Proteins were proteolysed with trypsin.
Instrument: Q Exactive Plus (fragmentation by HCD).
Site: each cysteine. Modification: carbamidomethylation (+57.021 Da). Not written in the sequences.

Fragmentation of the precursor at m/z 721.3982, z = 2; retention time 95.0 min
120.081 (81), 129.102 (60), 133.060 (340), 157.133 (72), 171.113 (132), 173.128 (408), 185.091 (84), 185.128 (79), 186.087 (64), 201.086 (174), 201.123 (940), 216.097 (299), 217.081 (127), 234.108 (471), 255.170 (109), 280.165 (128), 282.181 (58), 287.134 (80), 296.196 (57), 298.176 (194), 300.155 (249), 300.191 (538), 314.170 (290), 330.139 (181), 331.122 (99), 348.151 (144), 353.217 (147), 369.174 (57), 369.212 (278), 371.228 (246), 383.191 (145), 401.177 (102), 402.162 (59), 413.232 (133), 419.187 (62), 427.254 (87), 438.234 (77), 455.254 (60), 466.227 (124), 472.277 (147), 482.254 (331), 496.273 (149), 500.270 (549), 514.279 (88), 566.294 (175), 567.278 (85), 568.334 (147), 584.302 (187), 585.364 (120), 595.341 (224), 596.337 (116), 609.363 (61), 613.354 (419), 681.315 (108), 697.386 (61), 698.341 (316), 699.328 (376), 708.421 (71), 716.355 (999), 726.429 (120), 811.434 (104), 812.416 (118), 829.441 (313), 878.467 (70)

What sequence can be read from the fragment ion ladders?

Taking the precursor at m/z 721.3982 with its charge of 2+, we get a neutral mass of 1440.782 Da.

The y ions, taken from the C-terminus, build up from water plus a proton (19.018):
y1 133.060: +114.042 = N
y2 234.108: +101.048 = T
y3 348.151: +114.043 = N
y4 419.187: +71.036 = A
y 716.355: +297.168 = an unresolved gap
y 829.441: +113.086 = L/I
Intact peptide (MH+) less the final y ion: 612.35 = an unresolved gap

b ladder from the N-terminus, baseline proton = 1.007:
b2 201.123: +200.116 = tentatively L/I + S, or T + V, order unknown
b3 300.191: +99.068 = V
b4 371.228: +71.037 = A
b5 500.270: +129.042 = E
b6 613.354: +113.084 = L/I

What the steps support is [gap 200.116]VAELL[gap 297.168]ANTN; they leave the rest open. Leu and Ile weigh the same, so both are written L.

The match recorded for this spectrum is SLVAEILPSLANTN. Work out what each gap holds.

200.116 Da is SL, whose residues add up to 200.116.
297.168 Da is PSL, whose residues add up to 297.169.
Peptide mass: 1440.782 Da (calculated).

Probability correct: 99%
Marked peaks:
| m/z | ion |
|---|---|
| 133.060 | y1 |
| 234.108 | y2 |
| 348.151 | y3 |
| 419.187 | y4 |
| 716.355 | y7 |
| 829.441 | y8 |
| 201.123 | b2 |
| 300.191 | b3 |
| 371.228 | b4 |
| 500.270 | b5 |
| 613.354 | b6 |
| 216.097 | y2-H2O |
| 217.081 | y2-NH3 |
| 330.139 | y3-H2O |
| 331.122 | y3-NH3 |
| 401.177 | y4-H2O |
| 402.162 | y4-NH3 |
| 698.341 | y7-H2O |
| 699.328 | y7-NH3 |
| 811.434 | y8-H2O |
| 812.416 | y8-NH3 |
| 282.181 | b3-H2O |
| 353.217 | b4-H2O |
| 595.341 | b6-H2O |
| 708.421 | b7-H2O |
| 173.128 | a2 |
| 472.277 | a5 |
| 157.133 | internal-LA-CO |
| 171.113 | internal-VA |
| 185.091 | internal-PS |
| 185.128 | internal-LA |
| 186.087 | internal-AN |
| 201.086 | internal-AE |
| 280.165 | internal-LPS-H2O |
| 287.134 | internal-ANT |
| 298.176 | internal-LPS |
| 300.155 | internal-VAE |
| 314.170 | internal-AEI |
| 369.212 | internal-PSLA |
| 427.254 | internal-AEIL |
| 584.302 | internal-PSLANT |